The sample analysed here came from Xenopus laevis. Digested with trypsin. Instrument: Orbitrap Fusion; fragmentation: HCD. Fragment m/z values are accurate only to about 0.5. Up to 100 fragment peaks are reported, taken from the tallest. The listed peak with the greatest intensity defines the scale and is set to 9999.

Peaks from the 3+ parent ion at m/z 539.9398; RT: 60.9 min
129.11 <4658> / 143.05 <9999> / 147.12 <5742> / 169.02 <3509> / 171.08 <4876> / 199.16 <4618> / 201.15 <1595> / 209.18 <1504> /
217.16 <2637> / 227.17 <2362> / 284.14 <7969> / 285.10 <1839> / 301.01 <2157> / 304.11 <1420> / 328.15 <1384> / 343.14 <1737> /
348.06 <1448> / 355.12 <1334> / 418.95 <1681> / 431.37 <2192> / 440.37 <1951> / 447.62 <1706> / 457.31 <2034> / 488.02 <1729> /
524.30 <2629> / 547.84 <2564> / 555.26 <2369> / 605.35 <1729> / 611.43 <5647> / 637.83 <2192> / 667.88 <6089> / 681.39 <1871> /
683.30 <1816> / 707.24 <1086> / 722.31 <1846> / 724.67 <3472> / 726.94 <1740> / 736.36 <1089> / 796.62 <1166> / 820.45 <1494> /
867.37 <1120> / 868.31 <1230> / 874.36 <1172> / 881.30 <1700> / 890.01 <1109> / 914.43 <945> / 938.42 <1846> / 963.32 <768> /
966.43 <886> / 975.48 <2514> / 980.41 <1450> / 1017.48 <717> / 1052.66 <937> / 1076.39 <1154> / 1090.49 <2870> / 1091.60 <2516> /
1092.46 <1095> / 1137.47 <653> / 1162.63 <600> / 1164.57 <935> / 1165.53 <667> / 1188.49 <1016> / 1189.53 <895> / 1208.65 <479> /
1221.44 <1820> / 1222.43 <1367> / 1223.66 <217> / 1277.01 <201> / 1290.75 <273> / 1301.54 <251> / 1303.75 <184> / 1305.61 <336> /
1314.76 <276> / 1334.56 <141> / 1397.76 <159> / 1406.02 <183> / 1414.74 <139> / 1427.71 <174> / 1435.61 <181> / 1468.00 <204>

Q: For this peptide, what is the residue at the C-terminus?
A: Q, glutamine.

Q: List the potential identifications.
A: GLLLMDTTFRDAHQ
How sure: near certain

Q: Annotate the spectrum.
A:
129.11: y1-H2O
143.05: a2
147.12: y1
171.08: b2
199.16: b4++
284.14: y2
355.12: y3
488.02: b9-H2O++ or y8++
611.43: y10++
667.88: y11++ or b12++
724.67: y12++
736.36: b13++
874.36: y7
975.48: y8
1090.49: y9
1091.60: y9 isotope
1221.44: y10
1222.43: y10 isotope

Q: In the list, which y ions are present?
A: y1, y2, y3, y7, y8, y9, y10 and y12.

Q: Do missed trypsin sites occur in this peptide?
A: Missed after R10; count 1.